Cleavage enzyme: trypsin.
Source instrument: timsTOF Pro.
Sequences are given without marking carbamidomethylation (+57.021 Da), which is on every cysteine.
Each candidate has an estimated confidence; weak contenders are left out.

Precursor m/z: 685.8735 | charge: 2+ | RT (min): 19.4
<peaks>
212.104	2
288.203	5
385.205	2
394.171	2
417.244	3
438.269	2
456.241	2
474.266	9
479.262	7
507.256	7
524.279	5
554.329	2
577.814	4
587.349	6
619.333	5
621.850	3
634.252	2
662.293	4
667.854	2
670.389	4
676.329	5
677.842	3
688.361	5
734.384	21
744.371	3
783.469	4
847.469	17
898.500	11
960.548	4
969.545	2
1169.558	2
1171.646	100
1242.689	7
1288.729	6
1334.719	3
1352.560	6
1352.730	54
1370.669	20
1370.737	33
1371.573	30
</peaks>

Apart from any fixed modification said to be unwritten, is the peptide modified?
Yes, the following: oxidation on M7.

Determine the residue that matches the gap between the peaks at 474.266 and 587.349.
That is a gap of 113.083, so it matches leucine or isoleucine (L/I) (residue mass 113.084).

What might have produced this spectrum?
QAPNIIM(ox)IGEIR (confident)

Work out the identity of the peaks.
288.20 -> y2, 417.24 -> y3, 474.27 -> y4, 587.35 -> y5, 734.38 -> y6, 847.47 -> y7, 960.55 -> y8, 1171.65 -> y10, 1242.69 -> y11, 621.85 -> y11 2+, 524.28 -> b5, 670.39 -> y6-CH4SO, 783.47 -> y7-CH4SO, 577.81 -> y10-NH3 2+, 394.17 -> b4-NH3, 507.26 -> b5-NH3, 1370.74 -> precursor, 212.10 -> int PN, 438.27 -> int PNII

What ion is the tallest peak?
For m/z 1171.646, the assignment is y10: the last 10 residues (PNIIMIGEIR), charge 1+.

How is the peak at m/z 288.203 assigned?
Ion y2 is the peak at m/z 288.203: the last 2 residues (IR), charge 1+.